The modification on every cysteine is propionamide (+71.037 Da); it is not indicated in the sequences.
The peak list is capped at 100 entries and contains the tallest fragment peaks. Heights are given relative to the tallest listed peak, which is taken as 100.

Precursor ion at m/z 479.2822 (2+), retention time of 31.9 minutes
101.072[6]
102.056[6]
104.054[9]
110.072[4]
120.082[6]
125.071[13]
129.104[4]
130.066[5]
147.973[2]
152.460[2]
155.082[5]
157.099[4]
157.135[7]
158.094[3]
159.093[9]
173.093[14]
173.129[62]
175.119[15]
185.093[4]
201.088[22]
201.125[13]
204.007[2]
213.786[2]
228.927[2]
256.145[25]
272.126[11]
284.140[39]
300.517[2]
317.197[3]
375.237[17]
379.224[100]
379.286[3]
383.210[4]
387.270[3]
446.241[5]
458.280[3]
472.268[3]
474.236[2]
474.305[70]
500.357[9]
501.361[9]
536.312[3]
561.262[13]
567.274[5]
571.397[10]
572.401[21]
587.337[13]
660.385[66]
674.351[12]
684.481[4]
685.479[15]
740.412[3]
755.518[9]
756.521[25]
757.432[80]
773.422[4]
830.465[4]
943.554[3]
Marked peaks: 175.119 y1 +R, 375.237 y3 +TV, 474.305 y4 +V, 660.385 y5 +W, 757.432 y6 +P, 379.224 y6 2+, 201.125 b2 +SL, 158.094 y1-NH3, 740.412 y6-NH3, 173.129 a2, 256.145 internal PW-CO, 284.140 internal PW, 383.210 internal PWV, 159.093 immonium W
Call: SLPWVTVR
Confidence: 98%
Precursor mass error: +5.7 ppm | Intensity explained: 62% | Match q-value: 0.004 | Protein: DUF499 domain-containing protein (GFC01_12375, A0A6N7ISI3) | Location: 974-981 | Order not fixed by the main ion series: S1-L2, T6-V7
Apparently also in the isolation window: AEALALVLR [z=2] - 201.088 b2, 272.126 b3, 387.270 y3, 500.357 y4, 571.397 y5, 684.481 y6, 755.518 y7

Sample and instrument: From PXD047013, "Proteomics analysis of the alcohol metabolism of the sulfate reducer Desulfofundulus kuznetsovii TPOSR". Biological source: Desulfofundulus sp. TPOSR. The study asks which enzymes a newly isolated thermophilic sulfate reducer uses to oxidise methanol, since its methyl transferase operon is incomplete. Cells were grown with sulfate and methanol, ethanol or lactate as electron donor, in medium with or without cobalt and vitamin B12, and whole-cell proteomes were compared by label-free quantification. Sample conditions: strain: TPOSR (DSM 110707); genome: GCF_011393055.1; material: cells; treatment: lactate (20 mM) as electron donor; time: mid-exponential phase. The proteins had been digested by trypsin. For these measurements the instrument was Orbitrap Exploris 480 and fragmentation was done by HCD.